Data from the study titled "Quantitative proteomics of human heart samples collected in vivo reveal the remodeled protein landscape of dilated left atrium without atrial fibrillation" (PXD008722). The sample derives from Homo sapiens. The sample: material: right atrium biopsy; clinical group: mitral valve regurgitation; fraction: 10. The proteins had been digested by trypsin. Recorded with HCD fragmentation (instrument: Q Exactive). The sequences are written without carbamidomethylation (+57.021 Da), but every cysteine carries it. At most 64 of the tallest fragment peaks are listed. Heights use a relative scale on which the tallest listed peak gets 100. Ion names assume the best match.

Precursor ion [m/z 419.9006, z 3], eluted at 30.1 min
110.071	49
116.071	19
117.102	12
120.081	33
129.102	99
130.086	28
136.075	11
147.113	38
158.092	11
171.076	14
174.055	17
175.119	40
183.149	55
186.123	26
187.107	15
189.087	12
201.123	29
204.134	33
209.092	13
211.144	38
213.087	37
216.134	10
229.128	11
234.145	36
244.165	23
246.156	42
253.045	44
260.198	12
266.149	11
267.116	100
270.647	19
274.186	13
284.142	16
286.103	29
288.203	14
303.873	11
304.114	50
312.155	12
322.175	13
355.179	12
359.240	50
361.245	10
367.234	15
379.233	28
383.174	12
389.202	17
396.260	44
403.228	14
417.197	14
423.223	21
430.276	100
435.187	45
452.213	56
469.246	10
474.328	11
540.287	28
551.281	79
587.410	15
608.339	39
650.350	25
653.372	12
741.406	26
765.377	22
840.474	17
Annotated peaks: y1 +K 147.113; y2 +S 234.145; y3 +W(diox) 452.213; y4 +V 551.281; y5 +V 650.350; y6 +D 765.377; b2 +GK 186.123; b4 +PI 396.260; b6 +PD 608.339; y1-H2O 129.102; y1-NH3 130.086; y2-H2O 216.134; y3-NH3 435.187; b3-NH3 266.149; b4-NH3 379.233; int. PDV 312.155; int. PIPD 423.223
ID: GKPIPDVVW(diox)SK (confidence 90%)
Modified residues: dioxidation on W9
Chemical formula: C58H92N14O17
Monoisotopic mass: 1256.6765 Da
Mass error: +2.8 ppm
Matched intensity: 34%
Bonds covered: 8 of 10
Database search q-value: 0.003
From protein: Titin (TTN, Q8WZ42)
Protein positions: 25660-25670
Order taken from the database: G1-K2, P3-I4